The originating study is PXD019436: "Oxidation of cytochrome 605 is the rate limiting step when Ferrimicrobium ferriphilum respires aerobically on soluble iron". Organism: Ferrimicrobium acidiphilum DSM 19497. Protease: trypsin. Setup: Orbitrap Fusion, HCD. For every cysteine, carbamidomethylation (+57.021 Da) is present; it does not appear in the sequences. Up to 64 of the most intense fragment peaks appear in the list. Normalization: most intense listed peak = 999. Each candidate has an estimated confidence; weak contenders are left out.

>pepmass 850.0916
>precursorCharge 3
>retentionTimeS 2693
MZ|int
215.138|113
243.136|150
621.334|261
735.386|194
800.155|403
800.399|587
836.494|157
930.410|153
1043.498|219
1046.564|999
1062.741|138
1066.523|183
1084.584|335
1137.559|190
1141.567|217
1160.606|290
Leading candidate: ELVDEDTAGIMLTNPNTLGLFER (0.90)
Modified residues: none | Precursor error: +0.1 ppm | Share of listed intensity explained: 48% | Bonds covered: 6 of 22 | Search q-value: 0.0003 | Order not shown by the fragments: E1-L2, V3-G9, M11-T13, P15-L18, G19-R23
Annotated peaks: {"y5": 621.334, "y9": 1046.564, "y10": 1160.606, "b2": 243.136, "b9": 930.410, "b10": 1043.498, "a2": 215.138}